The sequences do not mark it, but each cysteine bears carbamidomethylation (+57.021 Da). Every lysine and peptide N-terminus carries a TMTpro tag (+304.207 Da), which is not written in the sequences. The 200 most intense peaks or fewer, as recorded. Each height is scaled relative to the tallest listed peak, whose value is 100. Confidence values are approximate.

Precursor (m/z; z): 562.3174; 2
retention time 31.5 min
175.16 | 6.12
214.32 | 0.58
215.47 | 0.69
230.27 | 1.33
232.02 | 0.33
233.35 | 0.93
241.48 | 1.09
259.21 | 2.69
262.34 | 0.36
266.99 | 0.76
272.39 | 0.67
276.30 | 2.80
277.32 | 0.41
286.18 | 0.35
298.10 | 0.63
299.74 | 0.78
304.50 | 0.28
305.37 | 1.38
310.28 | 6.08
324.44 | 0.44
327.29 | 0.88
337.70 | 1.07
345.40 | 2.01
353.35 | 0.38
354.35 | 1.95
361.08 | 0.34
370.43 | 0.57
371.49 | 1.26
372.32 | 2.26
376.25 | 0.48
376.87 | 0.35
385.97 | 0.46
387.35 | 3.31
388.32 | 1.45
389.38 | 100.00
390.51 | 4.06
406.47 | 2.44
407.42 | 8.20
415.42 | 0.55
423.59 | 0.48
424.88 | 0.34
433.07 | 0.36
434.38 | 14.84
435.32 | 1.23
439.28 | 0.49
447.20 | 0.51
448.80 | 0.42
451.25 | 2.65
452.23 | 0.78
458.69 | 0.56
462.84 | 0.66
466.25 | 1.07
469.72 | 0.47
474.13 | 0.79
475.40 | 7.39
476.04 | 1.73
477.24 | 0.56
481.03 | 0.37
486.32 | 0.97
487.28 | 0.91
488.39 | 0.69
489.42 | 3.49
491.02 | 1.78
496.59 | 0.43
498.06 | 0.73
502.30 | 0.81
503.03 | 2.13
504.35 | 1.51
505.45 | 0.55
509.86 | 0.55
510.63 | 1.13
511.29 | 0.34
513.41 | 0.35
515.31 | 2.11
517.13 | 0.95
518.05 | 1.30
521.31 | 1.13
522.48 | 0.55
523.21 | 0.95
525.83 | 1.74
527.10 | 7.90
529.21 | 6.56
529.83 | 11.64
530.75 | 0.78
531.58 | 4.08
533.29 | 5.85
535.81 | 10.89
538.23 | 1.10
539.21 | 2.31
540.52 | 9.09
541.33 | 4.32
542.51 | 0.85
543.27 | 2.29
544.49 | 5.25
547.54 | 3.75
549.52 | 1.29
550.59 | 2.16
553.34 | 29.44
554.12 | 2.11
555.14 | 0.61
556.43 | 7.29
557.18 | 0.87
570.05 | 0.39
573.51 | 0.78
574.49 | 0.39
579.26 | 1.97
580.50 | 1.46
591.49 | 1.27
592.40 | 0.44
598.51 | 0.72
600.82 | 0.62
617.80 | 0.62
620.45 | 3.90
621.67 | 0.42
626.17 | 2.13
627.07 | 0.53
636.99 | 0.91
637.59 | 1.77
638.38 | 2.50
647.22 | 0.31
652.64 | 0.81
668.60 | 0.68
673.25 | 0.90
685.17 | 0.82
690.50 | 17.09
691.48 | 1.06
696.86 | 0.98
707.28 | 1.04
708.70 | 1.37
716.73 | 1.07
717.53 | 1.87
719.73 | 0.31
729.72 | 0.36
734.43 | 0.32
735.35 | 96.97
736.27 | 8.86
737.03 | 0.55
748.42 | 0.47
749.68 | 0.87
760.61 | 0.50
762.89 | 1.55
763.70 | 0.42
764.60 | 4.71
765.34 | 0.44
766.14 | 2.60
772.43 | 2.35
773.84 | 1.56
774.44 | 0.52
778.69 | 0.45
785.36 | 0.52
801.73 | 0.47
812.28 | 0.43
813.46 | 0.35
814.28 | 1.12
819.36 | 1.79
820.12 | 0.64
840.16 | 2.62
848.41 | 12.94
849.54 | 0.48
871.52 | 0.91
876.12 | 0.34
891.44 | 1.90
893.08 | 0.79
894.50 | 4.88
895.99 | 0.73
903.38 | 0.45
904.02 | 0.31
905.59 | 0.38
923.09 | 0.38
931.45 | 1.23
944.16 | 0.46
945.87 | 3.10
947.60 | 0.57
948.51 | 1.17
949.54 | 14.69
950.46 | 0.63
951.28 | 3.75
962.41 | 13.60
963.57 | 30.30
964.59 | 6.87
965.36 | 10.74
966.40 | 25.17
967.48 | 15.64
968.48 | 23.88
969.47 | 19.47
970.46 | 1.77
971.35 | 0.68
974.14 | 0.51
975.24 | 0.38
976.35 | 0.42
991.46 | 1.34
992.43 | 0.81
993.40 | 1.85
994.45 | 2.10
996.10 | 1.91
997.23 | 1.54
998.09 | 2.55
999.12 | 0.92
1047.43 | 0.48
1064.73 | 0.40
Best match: EVSDLTR
Confidence in the match: very strong
Also possible: none found
Modified residues: only the fixed ones
Chemical formula: C41[13C]7H83N11[15N]2O17
Monoisotopic mass: 1122.6205 Da
Matched intensity: 45%
Backbone bonds with an ion: 6 of 6
Protein: Periplakin (PPL, O60437)
Observed mass: 1122.620 Da
Marked peaks: y3 at 389.38 | b4 at 735.35 | precursor-H2O^2 at 553.34 | y6 at 690.50 | b1 at 434.38 | b6 at 949.54 | b5 at 848.41 | b4 M+1 at 736.27 | y1 at 175.16 | b2 at 533.29 | y3 M+1 at 390.51 | b3 at 620.45 | y2 at 276.30 | y2-NH3 at 259.21 | y3-NH3 at 372.32 | b2-H2O at 515.31 | b1 M+1 at 435.32 | y6 M+1 at 691.48 | b6 M+1 at 950.46 | b5 M+1 at 849.54

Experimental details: Sample species: Homo sapiens. The study maps ERK-dependent protein and phosphosite changes in KRAS mutant pancreatic cancer cell lines treated with the selective ERK1/2 inhibitor SCH772984 or DMSO for 1 and 24 h. Each cell line forms one TMTpro 16-plex set (quadruplicates per condition and time), fractionated by high-pH reversed phase and analysed for global proteome and Fe-NTA/TiO2-enriched phosphoproteome. Sample conditions: material: cultured cells; health: pancreatic ductal adenocarcinoma (KRAS mutant); extract: total peptides (global proteome); multiplexed conditions: SCH772984 1 uM vs vehicle (DMSO), 1 h and 24 h; fraction: 8. Proteolysis: trypsin. Data were collected with CID fragmentation on Orbitrap Fusion Lumos. Fragment masses are of low resolution, good to about 0.5 m/z.